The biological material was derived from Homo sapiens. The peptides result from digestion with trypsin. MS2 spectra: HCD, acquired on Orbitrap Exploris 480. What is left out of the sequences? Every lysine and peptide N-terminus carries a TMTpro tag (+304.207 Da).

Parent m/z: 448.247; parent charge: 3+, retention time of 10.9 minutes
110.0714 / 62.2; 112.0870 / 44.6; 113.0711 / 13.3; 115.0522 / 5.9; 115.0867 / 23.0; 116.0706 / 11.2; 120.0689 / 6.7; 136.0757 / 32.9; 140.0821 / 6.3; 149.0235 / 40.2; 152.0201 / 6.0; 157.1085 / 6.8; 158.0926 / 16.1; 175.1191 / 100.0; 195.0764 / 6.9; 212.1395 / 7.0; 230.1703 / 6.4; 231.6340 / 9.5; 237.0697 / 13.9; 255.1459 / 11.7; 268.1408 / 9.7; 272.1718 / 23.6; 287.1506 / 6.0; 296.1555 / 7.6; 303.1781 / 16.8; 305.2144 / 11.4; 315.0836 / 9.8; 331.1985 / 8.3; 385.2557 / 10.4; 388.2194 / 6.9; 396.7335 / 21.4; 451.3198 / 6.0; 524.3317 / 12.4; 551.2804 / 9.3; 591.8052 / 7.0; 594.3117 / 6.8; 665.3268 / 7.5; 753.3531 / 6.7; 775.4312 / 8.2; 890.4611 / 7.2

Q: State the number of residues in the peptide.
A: Residue count: 8.

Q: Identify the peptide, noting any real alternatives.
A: MDNHRIPR
Certainty: near certain

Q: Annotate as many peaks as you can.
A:
immonium H 110.0714
immonium R-NH3 112.0870
y1-H2O 157.1085
y1-NH3 158.0926
y1 175.1191
y2-NH3 255.1459
y2 272.1718
whole tag 305.2144
y5-NH3^2 331.1985
y3 385.2557
y6-NH3^2 388.2194
y6^2 396.7335
y4-NH3 524.3317
b2 551.2804
b3 665.3268
y6-NH3 775.4312
y7-NH3 890.4611

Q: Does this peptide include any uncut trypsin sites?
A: 1, located after R5.

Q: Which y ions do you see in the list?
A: y1, y2, y3 and y6.

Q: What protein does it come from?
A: Peroxisomal acyl-coenzyme A oxidase 1 (ACOX1, Q15067), residues 242 to 249.

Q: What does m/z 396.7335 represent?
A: m/z 396.7335 is identified as y6^2, representing the last 6 residues (NHRIPR), charge 2+.